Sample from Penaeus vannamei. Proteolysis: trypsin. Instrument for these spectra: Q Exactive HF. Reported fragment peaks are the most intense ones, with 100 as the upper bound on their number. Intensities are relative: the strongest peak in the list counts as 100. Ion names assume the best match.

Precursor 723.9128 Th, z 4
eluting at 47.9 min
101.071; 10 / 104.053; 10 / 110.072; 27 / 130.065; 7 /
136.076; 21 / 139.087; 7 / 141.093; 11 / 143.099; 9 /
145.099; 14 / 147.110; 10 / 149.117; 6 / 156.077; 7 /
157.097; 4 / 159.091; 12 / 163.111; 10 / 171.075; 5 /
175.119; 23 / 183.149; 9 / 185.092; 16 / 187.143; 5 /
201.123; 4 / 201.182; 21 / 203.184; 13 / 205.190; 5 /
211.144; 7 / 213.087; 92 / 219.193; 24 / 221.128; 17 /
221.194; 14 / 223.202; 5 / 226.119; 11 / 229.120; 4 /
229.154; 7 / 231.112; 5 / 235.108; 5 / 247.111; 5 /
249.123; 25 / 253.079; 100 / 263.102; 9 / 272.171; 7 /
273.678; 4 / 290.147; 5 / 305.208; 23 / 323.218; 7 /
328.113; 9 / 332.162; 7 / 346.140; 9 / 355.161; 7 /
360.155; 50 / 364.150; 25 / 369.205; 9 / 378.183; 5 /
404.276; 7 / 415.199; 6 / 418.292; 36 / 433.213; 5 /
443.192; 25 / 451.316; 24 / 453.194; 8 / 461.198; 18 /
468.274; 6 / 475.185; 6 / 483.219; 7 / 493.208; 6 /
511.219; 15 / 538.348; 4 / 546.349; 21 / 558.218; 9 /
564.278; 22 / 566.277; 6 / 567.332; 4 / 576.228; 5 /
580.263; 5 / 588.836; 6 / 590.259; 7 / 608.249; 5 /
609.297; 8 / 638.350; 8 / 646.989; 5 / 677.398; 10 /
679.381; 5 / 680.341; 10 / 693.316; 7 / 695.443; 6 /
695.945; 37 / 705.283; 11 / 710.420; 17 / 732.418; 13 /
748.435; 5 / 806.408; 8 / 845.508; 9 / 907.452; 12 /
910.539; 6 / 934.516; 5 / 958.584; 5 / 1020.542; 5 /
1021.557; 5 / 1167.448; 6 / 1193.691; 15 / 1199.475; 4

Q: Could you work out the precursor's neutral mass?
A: 2891.622 Da, which is the difference m/z − 1.00728 multiplied by 4.

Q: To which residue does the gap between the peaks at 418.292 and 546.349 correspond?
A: Gap 128.057: glutamine (Q), residue mass 128.059.

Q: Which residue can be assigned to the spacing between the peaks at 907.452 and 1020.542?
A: The interval measures 113.090 and matches leucine or isoleucine (L/I), residue mass 113.084.

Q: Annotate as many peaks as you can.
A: [(175.12, "y1"), (564.28, "y4"), (693.32, "y5"), (806.41, "y6"), (907.45, "y7"), (1020.54, "y8"), (418.29, "b1"), (546.35, "b2"), (732.42, "b4"), (845.51, "b5"), (958.58, "b6"), (695.95, "b7²⁺"), (566.28, "y9-NH3²⁺"), (101.07, "imm(Q)"), (136.08, "imm(Y)")]

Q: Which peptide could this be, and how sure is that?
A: [iTRAQ8plex]-LQADLLK[iTRAQ8plex]PQEQLTLEPYER
Reliability: secure, 99%

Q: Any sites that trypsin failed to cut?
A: Zero.